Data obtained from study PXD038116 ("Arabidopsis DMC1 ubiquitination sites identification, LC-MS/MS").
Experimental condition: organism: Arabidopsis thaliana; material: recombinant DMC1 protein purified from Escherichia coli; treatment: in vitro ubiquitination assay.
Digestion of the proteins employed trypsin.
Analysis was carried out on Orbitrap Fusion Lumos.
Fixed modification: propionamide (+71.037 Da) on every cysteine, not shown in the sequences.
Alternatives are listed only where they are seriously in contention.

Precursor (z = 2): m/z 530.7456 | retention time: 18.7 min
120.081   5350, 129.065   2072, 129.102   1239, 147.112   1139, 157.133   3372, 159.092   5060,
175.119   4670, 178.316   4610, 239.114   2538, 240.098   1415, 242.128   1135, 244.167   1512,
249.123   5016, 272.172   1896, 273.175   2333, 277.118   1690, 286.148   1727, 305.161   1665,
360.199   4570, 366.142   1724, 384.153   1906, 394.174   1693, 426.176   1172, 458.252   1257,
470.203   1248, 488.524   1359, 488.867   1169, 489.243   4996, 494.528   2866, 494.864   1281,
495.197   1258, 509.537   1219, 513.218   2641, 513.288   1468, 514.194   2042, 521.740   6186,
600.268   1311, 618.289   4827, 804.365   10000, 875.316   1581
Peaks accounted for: y1 +R = 175.119, y3 +GQ = 360.199, y4 +E = 489.243, y5 +E = 618.289, y6 +W = 804.365, y2-NH3 = 286.148, y6-NH3++ = 394.174, b2-H2O = 239.114, b2-NH3 = 240.098, b3-NH3 = 426.176, parent-H2O++ = 521.740, Imm-W = 159.092
Sequence: QQWEEGQR
Assignment confidence: 99%
Modifications: none; Elemental formula: C44H65N15O16; Explained intensity: 46%; Measured neutral mass: 1059.477 Da; Order not fixed by the main ion series: G6-Q7